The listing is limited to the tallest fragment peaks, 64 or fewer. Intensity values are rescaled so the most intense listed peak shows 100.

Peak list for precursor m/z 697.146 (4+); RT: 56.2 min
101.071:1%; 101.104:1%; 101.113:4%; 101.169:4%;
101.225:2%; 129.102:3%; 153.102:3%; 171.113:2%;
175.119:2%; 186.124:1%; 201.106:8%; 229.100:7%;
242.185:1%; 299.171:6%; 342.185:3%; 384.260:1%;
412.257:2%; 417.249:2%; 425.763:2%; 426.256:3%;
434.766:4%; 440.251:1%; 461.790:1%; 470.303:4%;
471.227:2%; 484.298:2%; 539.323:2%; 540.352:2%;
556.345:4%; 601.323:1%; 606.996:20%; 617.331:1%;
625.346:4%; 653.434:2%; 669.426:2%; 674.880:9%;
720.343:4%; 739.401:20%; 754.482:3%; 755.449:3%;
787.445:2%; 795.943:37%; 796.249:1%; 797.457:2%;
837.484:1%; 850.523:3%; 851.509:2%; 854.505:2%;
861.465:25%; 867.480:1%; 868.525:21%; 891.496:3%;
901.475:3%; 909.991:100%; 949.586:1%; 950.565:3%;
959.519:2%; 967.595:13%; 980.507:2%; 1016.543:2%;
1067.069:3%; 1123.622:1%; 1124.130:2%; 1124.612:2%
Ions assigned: 101.071 is imm. Q | 153.102 is b2-18 | 171.113 is b2 | 175.119 is y1 | 201.106 is int(PM-28) | 229.100 is int(PM) | 242.185 is int(LK) | 299.171 is b3 | 342.185 is int(PML) | 384.260 is a4 | 412.257 is b4 | 425.763 is b8-18^2 | 426.256 is b8-17^2 | 434.766 is b8^2 | 471.227 is int(PMLE) | 484.298 is b9^2 | 540.352 is b5 | 606.996 is y16^3 | 617.331 is y6 | 625.346 is y11^2 | 653.434 is b6 | 674.880 is y12^2 | 720.343 is y7 | 739.401 is y13^2 | 754.482 is b7 | 795.943 is y14^2 | 850.523 is b8-18 | 861.465 is y15^2 | 868.525 is b8 | 891.496 is y24^3 | 901.475 is y16-17^2 | 909.991 is y16^2 | 949.586 is b9-18 | 950.565 is b9-17 | 959.519 is y17^2 | 967.595 is b9 | 980.507 is y9 | 1016.543 is y18^2 | 1067.069 is y19^2 | 1123.622 is y20^2 | 1124.130 is y20^2 isotope
Proposed peptide: IGQLKLTNVPMLEVLRFICSNAGLR
Conf.: secure, 99%
Mods: none; Elemental formula: C124H213N35O33S2; Share of listed intensity explained: 87%; Bond coverage: 18 of 24; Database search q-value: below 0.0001; Taxon: Akkermansia muciniphila; Precursor neutral mass: 2784.555 Da; Residues whose order the peaks leave open: L15-R16, F17-I18, S20-L24

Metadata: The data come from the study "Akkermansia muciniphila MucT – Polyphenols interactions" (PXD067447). organism=Akkermansia muciniphila ATCC BAA-835. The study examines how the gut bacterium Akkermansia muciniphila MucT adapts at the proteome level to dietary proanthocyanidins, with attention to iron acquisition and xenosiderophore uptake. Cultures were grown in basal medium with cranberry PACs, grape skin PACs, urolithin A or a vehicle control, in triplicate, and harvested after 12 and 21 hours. Protein cleavage by trypsin. Precursors were fragmented using HCD; instrument: Orbitrap Exploris 480.